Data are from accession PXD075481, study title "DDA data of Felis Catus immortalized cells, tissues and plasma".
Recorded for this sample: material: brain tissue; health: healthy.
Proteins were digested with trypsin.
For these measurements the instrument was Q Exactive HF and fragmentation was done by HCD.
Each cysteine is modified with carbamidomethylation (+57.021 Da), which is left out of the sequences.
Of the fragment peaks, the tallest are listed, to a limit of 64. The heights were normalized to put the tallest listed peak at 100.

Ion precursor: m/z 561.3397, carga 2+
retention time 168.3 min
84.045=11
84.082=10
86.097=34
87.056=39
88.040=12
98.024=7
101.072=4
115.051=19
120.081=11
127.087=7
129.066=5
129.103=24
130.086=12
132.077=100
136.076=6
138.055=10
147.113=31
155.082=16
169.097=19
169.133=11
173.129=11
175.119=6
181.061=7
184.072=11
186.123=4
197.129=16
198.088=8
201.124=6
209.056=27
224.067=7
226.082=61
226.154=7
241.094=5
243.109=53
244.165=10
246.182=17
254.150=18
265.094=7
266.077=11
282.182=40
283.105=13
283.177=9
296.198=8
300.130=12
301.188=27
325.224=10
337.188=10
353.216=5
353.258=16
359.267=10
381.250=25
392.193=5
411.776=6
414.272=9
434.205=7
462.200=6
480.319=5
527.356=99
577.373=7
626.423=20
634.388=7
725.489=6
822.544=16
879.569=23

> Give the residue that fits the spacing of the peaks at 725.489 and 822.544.
The interval measures 97.055 and matches proline (P), residue mass 97.053.

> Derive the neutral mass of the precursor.
1120.665 Da, i.e. (m/z − 1.00728) × 2.

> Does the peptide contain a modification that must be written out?
None.

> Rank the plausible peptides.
{"NQGPVVPALVK": 0.99}

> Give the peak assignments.
- 84.045: imm(Q-17)
- 84.082: imm(K-17)
- 86.097: imm(L/I)
- 87.056: a1
- 101.072: imm(Q)
- 127.087: int(GP-28)
- 129.103: y1-18
- 130.086: y1-17
- 147.113: y1
- 155.082: int(GP)
- 169.097: int(PA)
- 169.133: int(PV-28)
- 197.129: int(PV)
- 226.082: b2-17
- 243.109: b2
- 246.182: y2
- 254.150: int(GPV)
- 282.182: int(PAL)
- 283.105: b3-17
- 296.198: int(PVV)
- 300.130: b3
- 353.216: int(GPVV)
- 359.267: y3
- 381.250: int(VPAL)
- 411.776: y8^2
- 527.356: y5
- 577.373: int(PVVPAL)
- 626.423: y6
- 725.489: y7
- 822.544: y8
- 879.569: y9

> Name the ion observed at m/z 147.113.
The m/z 147.113 peak is y1, meaning the last residue (K), charge 1+.

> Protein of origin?
Microtubule associated protein 6 (MAP6, A0ABI7ZTN6), residues 672 to 682.